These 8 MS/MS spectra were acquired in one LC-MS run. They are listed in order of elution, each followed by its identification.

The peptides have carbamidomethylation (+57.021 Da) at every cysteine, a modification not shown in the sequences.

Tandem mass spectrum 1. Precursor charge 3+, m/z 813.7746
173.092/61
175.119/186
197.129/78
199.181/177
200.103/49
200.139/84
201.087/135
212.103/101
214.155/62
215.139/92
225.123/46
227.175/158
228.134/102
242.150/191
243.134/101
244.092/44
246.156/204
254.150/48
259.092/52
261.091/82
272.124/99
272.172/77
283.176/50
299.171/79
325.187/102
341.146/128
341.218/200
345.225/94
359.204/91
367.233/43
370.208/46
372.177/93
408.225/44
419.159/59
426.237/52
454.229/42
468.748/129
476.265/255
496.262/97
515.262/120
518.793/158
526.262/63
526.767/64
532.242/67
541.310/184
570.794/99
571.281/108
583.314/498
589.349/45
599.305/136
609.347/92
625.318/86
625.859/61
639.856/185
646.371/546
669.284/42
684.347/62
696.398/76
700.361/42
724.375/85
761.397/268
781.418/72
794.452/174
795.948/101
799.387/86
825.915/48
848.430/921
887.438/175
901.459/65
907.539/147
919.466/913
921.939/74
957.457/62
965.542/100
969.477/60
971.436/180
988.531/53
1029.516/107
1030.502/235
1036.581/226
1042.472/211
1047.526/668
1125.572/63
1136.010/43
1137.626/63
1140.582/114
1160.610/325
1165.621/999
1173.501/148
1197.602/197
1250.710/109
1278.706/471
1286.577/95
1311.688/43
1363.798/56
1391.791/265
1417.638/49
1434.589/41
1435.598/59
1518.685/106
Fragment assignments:
- 175.119: y1
- 246.156: y2
- 345.225: y3
- 476.265: y4
- 589.349: y5
- 646.371: y6
- 761.397: y7
- 848.430: y8
- 919.466: y9
- 1047.526: y10
- 1160.610: y11
- 201.087: b2
- 272.124: b3
- 541.310: b5
- 794.452: b8
- 907.539: b9
- 1036.581: b10
- 518.793: b10²⁺
- 1165.621: b11
- 583.314: b11²⁺
- 1278.706: b12
- 639.856: b12²⁺
- 1391.791: b13
- 696.398: b13²⁺
- 795.948: b15²⁺
- 901.459: y9-H2O
- 1029.516: y10-H2O
- 1030.502: y10-NH3
- 515.262: y10-H2O²⁺
- 173.092: a2
- 1137.626: a11
- 1250.710: a12
- 1363.798: a13
- 199.181: int. IL-CO
- 200.103: int. QA
- 214.155: int. LQ-CO
- 215.139: int. LE-CO
- 225.123: int. LE-H2O
- 227.175: int. IL
- 242.150: int. LQ
- 243.134: int. LE
- 254.150: int. PGV
- 259.092: int. EE
- 367.233: int. PGVL
- 372.177: int. LEE
- 625.318: int. PGVLEE
Rank 1: AEAIRPGVLEEILQASDGIMVAR with an M+1 precursor
Probability correct: 0.99
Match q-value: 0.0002
Protein: Pyruvate kinase (pyk1, Q0KE55)

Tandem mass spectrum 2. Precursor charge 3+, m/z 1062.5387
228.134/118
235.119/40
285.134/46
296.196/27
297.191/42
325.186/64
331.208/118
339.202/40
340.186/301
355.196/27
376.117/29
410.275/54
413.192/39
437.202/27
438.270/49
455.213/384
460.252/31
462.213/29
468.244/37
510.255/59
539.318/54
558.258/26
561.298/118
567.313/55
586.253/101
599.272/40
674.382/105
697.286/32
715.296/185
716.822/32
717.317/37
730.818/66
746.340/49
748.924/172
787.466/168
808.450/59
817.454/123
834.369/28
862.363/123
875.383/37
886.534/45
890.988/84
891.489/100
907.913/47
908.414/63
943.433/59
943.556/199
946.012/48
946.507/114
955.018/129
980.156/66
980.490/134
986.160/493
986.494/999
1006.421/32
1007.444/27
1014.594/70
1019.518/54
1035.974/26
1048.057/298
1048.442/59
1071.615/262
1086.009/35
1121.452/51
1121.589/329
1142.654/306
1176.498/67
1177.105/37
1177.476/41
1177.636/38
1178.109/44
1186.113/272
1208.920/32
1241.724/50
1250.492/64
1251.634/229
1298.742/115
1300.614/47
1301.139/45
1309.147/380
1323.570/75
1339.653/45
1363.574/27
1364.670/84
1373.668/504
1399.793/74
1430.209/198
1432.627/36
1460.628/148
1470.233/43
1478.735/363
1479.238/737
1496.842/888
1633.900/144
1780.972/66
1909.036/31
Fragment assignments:
- 331.208: y3
- 460.252: y4
- 561.298: y5
- 674.382: y6
- 787.466: y7
- 886.534: y8
- 943.556: y9
- 1014.594: y10
- 1071.615: y11
- 1142.654: y12
- 1241.724: y13
- 1298.742: y14
- 1399.793: y15
- 1496.842: y16
- 748.924: y16²⁺
- 1633.900: y17
- 817.454: y17²⁺
- 1780.972: y18
- 890.988: y18²⁺
- 1909.036: y19
- 955.018: y19²⁺
- 1048.057: y20²⁺
- 1121.589: y21²⁺
- 1186.113: y22²⁺
- 1251.634: y23²⁺
- 1309.147: y24²⁺
- 1373.668: y25²⁺
- 1430.209: y26²⁺
- 1478.735: y27²⁺
- 986.160: y27³⁺
- 228.134: b3
- 325.186: b4
- 438.270: b5
- 567.313: b6
- 943.433: b16²⁺
- 808.450: y17-H2O²⁺
- 946.012: y19-H2O²⁺
- 946.507: y19-NH3²⁺
- 1177.105: y22-H2O²⁺
- 1364.670: y25-H2O²⁺
- 1470.233: y27-NH3²⁺
- 297.191: a4
- 410.275: a5
- 539.318: a6
- 235.119: int. HP
- 285.134: int. FH
- 340.186: int. PLE
- 355.196: int. PTGV
- 376.117: int. EDM
- 413.192: int. QFH
- 455.213: int. PLED
- 462.213: int. FWQ
- 586.253: int. PLEDM
- 599.272: int. WQFH
- 715.296: int. PLEDME
- 891.489: y18²⁺ isotope
- 986.494: y27³⁺ isotope
- 1479.238: y27²⁺ isotope
Rank 1: AGVPLEDMEFWQFHPTGVAGAGVLITEGVR with an M+2 precursor
Probability correct: 0.99
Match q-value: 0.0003
Protein: Succinate dehydrogenase flavoprotein subunit (sdhA, Q0K8F9)

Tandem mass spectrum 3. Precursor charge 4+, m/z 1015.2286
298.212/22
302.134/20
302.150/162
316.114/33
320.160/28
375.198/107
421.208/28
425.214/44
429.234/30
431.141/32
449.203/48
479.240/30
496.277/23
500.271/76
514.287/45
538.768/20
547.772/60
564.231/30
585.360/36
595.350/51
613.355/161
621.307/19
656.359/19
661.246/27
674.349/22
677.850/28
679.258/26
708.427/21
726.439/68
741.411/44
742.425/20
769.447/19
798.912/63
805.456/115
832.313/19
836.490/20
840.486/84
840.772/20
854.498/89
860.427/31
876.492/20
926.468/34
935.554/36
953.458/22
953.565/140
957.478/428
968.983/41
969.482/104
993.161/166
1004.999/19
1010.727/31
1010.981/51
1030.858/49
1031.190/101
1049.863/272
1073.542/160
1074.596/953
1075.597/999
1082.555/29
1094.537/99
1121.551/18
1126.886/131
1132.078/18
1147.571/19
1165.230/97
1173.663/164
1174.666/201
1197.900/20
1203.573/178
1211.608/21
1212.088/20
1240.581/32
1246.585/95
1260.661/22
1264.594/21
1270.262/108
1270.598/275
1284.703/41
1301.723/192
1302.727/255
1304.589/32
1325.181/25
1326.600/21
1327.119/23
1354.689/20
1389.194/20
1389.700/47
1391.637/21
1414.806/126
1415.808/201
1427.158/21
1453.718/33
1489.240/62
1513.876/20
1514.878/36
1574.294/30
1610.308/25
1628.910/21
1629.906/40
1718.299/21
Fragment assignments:
- 375.198: y3
- 674.349: y6
- 860.427: y7
- 957.478: y8
- 479.240: y8²⁺
- 1094.537: y9
- 547.772: y9²⁺
- 621.307: y10²⁺
- 1354.689: y11
- 677.850: y11²⁺
- 798.912: y13²⁺
- 968.983: y16²⁺
- 1082.555: y18²⁺
- 1389.194: y23²⁺
- 926.468: y23³⁺
- 1453.718: y24²⁺
- 969.482: y24³⁺
- 1489.240: y25²⁺
- 993.161: y25³⁺
- 1030.858: y26³⁺
- 1574.294: y27²⁺
- 1049.863: y27³⁺
- 1073.542: y28³⁺
- 1126.886: y29³⁺
- 1165.230: y30³⁺
- 1203.573: y31³⁺
- 1246.585: y32³⁺
- 1270.262: y33³⁺
- 320.160: b3
- 449.203: b4
- 564.231: b5
- 679.258: b6
- 538.768: y9-H2O²⁺
- 302.150: b3-H2O
- 661.246: b6-H2O
- 421.208: a4
- 1010.727: precursor-NH3⁴⁺
- 302.134: int. TAE
- 316.114: int. AED
- 431.141: int. AEDD
- 1010.981: precursor-NH3⁴⁺ isotope
- 1031.190: y26³⁺ isotope
- 1270.598: y33³⁺ isotope
- 1389.700: y23²⁺ isotope
Rank 1: FTAEDDCAGLAEEELLERAPQDLELFHPWALDAER with an M+1 precursor
Probability correct: 0.99
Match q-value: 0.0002
Protein: Metalloprotease PmbA (pmbA, Q0K887)

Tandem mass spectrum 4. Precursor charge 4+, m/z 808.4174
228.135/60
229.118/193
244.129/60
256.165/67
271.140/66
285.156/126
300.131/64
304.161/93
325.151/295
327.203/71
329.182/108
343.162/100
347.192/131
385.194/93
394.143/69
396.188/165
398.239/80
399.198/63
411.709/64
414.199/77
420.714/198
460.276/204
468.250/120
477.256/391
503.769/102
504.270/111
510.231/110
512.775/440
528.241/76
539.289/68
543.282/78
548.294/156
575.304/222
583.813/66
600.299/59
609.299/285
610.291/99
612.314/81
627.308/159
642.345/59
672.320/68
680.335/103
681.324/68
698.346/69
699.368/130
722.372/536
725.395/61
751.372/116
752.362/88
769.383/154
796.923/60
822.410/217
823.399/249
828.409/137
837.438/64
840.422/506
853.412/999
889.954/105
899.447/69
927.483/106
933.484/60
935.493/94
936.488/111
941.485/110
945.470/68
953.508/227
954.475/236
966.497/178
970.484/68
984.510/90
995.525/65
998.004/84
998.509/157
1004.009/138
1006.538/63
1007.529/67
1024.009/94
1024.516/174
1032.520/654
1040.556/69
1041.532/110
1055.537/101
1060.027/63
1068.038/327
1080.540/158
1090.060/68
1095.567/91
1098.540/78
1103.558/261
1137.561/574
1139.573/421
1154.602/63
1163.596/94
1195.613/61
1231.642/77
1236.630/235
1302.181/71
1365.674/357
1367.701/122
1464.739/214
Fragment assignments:
- 347.192: y3
- 460.276: y4
- 575.304: y5
- 722.372: y6
- 853.412: y7
- 966.497: y8
- 1080.540: y9
- 1137.561: y10
- 1236.630: y11
- 1365.674: y12
- 1464.739: y13
- 796.923: y14²⁺
- 889.954: y16²⁺
- 954.475: y17²⁺
- 1004.009: y18²⁺
- 1032.520: y19²⁺
- 1068.038: y20²⁺
- 1103.558: y21²⁺
- 1195.613: y23²⁺
- 1302.181: y26²⁺
- 229.118: b2
- 343.162: b3
- 414.199: b4
- 528.241: b5
- 627.308: b6
- 698.346: b7
- 769.383: b8
- 840.422: b9
- 953.508: b10
- 329.182: y3-H2O
- 945.470: y17-H2O²⁺
- 1024.009: y19-NH3²⁺
- 325.151: b3-H2O
- 396.188: b4-H2O
- 510.231: b5-H2O
- 609.299: b6-H2O
- 680.335: b7-H2O
- 681.324: b7-NH3
- 751.372: b8-H2O
- 752.362: b8-NH3
- 822.410: b9-H2O
- 823.399: b9-NH3
- 935.493: b10-H2O
- 1006.538: b11-H2O
- 228.135: int. NI
- 244.129: int. DK
- 256.165: int. AAL
- 271.140: int. VGN
- 285.156: int. VNA
- 300.131: int. NAN
- 327.203: int. AAAL
- 394.143: int. MFD
- 399.198: int. VNAN
- 936.488: b10-H2O isotope
- 1024.516: y19-NH3²⁺ isotope
Rank 1: EVNANVAAALAAAGVEADKVEVGNIMFDLEAK with an M+1 precursor
Probability correct: 0.99
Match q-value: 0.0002
Protein: Polyribonucleotide nucleotidyltransferase (pnp, Q0KCT4)

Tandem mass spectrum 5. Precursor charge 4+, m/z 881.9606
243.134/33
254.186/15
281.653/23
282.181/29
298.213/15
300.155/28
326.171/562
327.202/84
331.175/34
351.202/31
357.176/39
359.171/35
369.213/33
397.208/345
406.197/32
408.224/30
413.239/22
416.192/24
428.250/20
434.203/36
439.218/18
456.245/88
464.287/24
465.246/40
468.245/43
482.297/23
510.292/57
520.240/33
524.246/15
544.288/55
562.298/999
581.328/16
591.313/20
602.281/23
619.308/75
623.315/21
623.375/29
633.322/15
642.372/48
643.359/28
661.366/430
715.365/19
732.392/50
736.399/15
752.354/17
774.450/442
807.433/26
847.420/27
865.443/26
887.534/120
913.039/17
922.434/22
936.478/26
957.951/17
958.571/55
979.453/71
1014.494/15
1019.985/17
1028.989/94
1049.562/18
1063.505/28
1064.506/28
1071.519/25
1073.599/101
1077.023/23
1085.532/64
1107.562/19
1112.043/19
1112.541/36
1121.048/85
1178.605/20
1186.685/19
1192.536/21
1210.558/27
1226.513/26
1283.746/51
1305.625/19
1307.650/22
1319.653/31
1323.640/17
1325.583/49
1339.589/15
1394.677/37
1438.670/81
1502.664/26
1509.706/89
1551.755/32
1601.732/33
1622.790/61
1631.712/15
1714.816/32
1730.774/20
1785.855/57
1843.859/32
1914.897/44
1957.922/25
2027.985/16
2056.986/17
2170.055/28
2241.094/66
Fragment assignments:
- 351.202: y3
- 408.224: y4
- 465.246: y5
- 562.298: y6
- 281.653: y6²⁺
- 661.366: y7
- 774.450: y8
- 887.534: y9
- 958.571: y10
- 1073.599: y11
- 1186.685: y12
- 1283.746: y13
- 642.372: y13²⁺
- 327.202: b3
- 456.245: b4
- 619.308: b5
- 732.392: b6
- 847.420: b7
- 1192.536: b10
- 1305.625: b11
- 979.453: b17²⁺
- 2056.986: b18
- 1028.989: b18²⁺
- 2170.055: b19
- 1085.532: b19²⁺
- 2241.094: b20
- 1121.048: b20²⁺
- 439.218: b4-NH3
- 602.281: b5-NH3
- 715.365: b6-NH3
- 1019.985: b18-H2O²⁺
- 1077.023: b19-NH3²⁺
- 1112.043: b20-H2O²⁺
- 1112.541: b20-NH3²⁺
- 428.250: a4
- 591.313: a5
- 243.134: int. IE
- 282.181: int. LAP
- 298.213: int. AIL
- 300.155: int. LDA
- 326.171: int. PLD
- 357.176: int. NIE
- 359.171: int. PGGF
- 397.208: int. APLD
- 406.197: int. IEY
- 413.239: int. EVLA
- 416.192: int. PGGFG
- 510.292: int. PLDAI
- 520.240: int. NIEY
- 623.375: int. PLDAIL
Rank 1: VNIEYIDSEELESGHLEVLAPLDAILVPGGFGK with an M+1 precursor
Probability correct: 0.99
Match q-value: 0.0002
Protein: CTP synthase (pyrG, Q0KCE5)

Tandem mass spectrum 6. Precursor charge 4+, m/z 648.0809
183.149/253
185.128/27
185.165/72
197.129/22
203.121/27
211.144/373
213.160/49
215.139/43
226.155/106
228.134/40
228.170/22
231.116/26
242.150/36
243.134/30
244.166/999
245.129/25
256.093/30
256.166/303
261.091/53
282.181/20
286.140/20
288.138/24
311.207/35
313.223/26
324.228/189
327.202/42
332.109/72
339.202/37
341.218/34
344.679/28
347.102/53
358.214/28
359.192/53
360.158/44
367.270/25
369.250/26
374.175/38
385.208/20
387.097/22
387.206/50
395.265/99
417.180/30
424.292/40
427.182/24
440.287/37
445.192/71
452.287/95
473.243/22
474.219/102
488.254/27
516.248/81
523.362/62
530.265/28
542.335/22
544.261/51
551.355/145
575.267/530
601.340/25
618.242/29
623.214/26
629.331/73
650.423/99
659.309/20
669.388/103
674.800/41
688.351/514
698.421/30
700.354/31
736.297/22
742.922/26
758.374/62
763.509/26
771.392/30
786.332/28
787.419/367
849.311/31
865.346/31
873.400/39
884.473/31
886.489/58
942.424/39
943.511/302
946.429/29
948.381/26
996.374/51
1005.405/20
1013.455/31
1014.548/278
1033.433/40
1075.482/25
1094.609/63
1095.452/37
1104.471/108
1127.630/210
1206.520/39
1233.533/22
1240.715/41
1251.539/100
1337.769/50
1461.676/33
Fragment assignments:
- 244.166: y2
- 359.192: y3
- 474.219: y4
- 575.267: y5
- 288.138: y5²⁺
- 688.351: y6
- 344.679: y6²⁺
- 787.419: y7
- 886.489: y8
- 943.511: y9
- 1014.548: y10
- 1127.630: y11
- 1240.715: y12
- 1337.769: y13
- 669.388: y13²⁺
- 742.922: y14²⁺
- 256.166: b3
- 387.206: b4
- 516.248: b5
- 629.331: b6
- 758.374: b7
- 873.400: b8
- 1033.433: b9
- 1104.471: b10
- 1251.539: b11
- 1461.676: b13
- 226.155: y2-H2O
- 385.208: y7-H2O²⁺
- 1233.533: b11-H2O
- 228.170: a3
- 488.254: a5
- 601.340: a6
- 183.149: int. PL-CO
- 185.128: int. LA
- 185.165: int. VI-CO
- 197.129: int. IT-H2O
- 203.121: int. VM-CO
- 211.144: int. PL
- 213.160: int. VI
- 215.139: int. IT
- 228.134: int. AGV
- 231.116: int. VM
- 242.150: int. LAG
- 243.134: int. EL
- 245.129: int. FP
- 261.091: int. ME
- 324.228: int. PLL
- 327.202: int. AGVV
- 332.109: int. TDD
- 341.218: int. LAGV
- 347.102: int. DCA
- 358.214: int. FPL
- 360.158: int. VME
- 369.250: int. GVVI
- 374.175: int. MEL
- 395.265: int. PLLA
- 445.192: int. ITDD
- 452.287: int. PLLAG
- 473.243: int. VMEL
- 551.355: int. PLLAGV
Rank 1: GVVMELEDCAFPLLAGVVITDDPK with an M+1 precursor
Probability correct: 0.99
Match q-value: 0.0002
Protein: Malate dehydrogenase (mdh, Q0K8F5)

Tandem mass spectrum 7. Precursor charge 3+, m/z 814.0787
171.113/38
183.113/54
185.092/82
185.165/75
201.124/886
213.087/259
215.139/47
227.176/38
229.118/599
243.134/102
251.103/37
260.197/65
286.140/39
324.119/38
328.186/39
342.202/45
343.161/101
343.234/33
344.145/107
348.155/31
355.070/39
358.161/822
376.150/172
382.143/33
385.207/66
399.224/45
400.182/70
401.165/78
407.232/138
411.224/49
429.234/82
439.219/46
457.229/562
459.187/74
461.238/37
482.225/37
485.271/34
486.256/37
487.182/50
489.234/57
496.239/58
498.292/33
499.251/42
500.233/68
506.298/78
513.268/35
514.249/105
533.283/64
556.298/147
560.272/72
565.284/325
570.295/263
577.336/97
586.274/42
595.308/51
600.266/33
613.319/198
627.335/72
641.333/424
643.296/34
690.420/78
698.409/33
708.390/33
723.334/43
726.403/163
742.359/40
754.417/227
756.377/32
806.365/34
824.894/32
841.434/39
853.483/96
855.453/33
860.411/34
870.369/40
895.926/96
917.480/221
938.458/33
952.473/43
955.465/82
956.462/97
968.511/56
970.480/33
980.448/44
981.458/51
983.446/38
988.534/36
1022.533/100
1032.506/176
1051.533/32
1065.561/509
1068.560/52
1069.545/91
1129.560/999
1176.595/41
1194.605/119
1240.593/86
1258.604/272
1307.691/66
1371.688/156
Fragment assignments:
- 260.197: y2
- 407.232: y3
- 570.295: y4
- 641.333: y5
- 754.417: y6
- 917.480: y7
- 1032.506: y8
- 1129.560: y9
- 565.284: y9²⁺
- 1258.604: y10
- 1371.688: y11
- 229.118: b2
- 358.161: b3
- 457.229: b4
- 556.298: b5
- 613.319: b6
- 726.403: b7
- 841.434: b8
- 956.462: b9
- 1069.545: b10
- 343.234: y3-CH4SO
- 506.298: y4-CH4SO
- 577.336: y5-CH4SO
- 690.420: y6-CH4SO
- 853.483: y7-CH4SO
- 968.511: y8-CH4SO
- 1065.561: y9-CH4SO
- 533.283: y9-CH4SO²⁺
- 1194.605: y10-CH4SO
- 1240.593: y10-H2O
- 1307.691: y11-CH4SO
- 439.219: b4-H2O
- 595.308: b6-H2O
- 708.390: b7-H2O
- 1051.533: b10-H2O
- 201.124: a2
- 429.234: a4
- 698.409: a7
- 171.113: int. GI
- 185.092: int. PD-CO
- 213.087: int. PD
- 215.139: int. IE-CO
- 227.176: int. LL
- 243.134: int. IE
- 286.140: int. GIN(+0.98)
- 328.186: int. EVV
- 342.202: int. IEV
- 344.145: int. IN(+0.98)D
- 376.150: int. PDY
- 382.143: int. AYM(+15.99)
- 385.207: int. EVVG
- 401.165: int. GIN(+0.98)D
- 489.234: int. PDYL
- 560.272: int. PDYLA
- 723.334: int. PDYLAY
Rank 1: DIEVVGIN(+0.98)DLLEPDYLAYM(+15.99)LK
Probability correct: 0.98
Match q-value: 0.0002
Protein: Glyceraldehyde-3-phosphate dehydrogenase (gapA, Q0K700)

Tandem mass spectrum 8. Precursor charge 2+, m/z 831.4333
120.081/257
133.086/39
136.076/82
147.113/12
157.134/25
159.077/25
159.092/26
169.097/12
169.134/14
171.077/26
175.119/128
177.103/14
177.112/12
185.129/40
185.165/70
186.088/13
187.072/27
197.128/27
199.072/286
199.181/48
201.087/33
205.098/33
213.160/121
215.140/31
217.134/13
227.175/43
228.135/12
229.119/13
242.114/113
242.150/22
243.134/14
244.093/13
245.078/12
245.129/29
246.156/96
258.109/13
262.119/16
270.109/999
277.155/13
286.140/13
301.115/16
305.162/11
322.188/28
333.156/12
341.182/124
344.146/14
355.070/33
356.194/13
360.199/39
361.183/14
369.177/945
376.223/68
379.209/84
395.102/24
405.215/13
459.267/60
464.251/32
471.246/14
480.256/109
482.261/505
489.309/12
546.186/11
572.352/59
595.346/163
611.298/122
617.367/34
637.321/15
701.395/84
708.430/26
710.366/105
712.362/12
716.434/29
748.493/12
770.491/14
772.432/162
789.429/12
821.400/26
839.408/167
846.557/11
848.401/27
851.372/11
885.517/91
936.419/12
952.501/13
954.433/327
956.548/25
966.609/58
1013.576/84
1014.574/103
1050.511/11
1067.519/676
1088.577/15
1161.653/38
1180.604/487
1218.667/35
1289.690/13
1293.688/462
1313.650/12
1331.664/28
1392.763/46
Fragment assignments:
- 175.119: y1
- 322.188: y2
- 379.209: y3
- 480.256: y4
- 611.298: y5
- 710.366: y6
- 839.408: y7
- 954.433: y8
- 1067.519: y9
- 1180.604: y10
- 1293.688: y11
- 1392.763: y12
- 199.072: b2
- 270.109: b3
- 369.177: b4
- 482.261: b5
- 595.346: b6
- 708.430: b7
- 952.501: b9
- 305.162: y2-NH3
- 821.400: y7-H2O
- 936.419: y8-H2O
- 464.251: b5-H2O
- 171.077: a2
- 242.114: a3
- 341.182: a4
- 159.077: int. TG
- 177.103: int. GF-CO
- 185.165: int. VL-CO
- 199.181: int. LI-CO
- 205.098: int. GF
- 213.160: int. VL
- 227.175: int. LI
- 228.135: int. GAV
- 229.119: int. LD
- 245.078: int. DE
- 344.146: int. DEV
- 471.246: int. ILDE
- 120.081: immonium F
Rank 1: (+26.02)-DGAVLILDEVMTGFR
Probability correct: 0.90
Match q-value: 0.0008
Protein: Glutamate-1-semialdehyde 2,1-aminomutase (hemL, Q0KDN9)

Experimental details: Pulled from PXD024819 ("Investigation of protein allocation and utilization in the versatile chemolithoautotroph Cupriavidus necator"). The biological source of the sample is Cupriavidus necator H16. Protein cleavage by trypsin. The spectra come from Q Exactive HF, and fragmentation was by HCD.